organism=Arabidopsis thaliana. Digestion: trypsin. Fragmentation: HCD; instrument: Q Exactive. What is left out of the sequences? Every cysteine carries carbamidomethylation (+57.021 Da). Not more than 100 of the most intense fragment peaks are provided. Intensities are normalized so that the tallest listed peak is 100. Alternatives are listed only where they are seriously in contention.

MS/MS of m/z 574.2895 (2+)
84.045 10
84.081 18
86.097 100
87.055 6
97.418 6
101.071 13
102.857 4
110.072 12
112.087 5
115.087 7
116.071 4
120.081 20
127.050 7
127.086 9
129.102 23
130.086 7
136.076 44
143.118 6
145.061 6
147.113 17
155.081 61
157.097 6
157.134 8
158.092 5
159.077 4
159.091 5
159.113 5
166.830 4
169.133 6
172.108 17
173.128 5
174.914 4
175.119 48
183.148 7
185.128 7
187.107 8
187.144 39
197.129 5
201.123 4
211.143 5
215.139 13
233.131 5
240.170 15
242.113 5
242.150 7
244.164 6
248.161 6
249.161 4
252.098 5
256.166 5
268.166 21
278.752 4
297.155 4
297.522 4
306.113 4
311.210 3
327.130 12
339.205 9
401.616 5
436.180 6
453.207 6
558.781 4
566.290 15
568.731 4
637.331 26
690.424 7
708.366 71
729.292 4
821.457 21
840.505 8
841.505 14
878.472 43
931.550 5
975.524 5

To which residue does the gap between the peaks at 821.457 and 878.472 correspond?
The two peaks differ by 57.015; this matches glycine (G), residue mass 57.021.

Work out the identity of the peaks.
175.119 y1; 453.207 y3; 566.290 y4; 637.331 y5; 708.366 y6; 821.457 y7; 878.472 y8; 975.524 y9; 327.130 b4; 158.092 y1-NH3; 436.180 y3-NH3; 252.098 b3-H2O; 145.061 a2; 242.113 a3; 127.086 internal-PG-CO; 155.081 internal-PG; 157.134 internal-IA-CO; 185.128 internal-IA; 242.150 internal-GIA; 256.166 internal-IAA; 268.166 internal-PGI; 339.205 internal-PGIA; 86.097 immonium L/I; 112.087 immonium R-NH3; 136.076 immonium Y

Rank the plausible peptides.
GDPGIAALYDR
Chance of being right: 99%
Also possible: none

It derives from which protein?
Phosphoenolpyruvate carboxylase 2 (PPC2, Q5GM68), residues 829 to 839; it is shared, with other genes numbering 2.

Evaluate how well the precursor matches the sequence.
The error is -2.2 ppm, given a calculated m/z of 574.2907.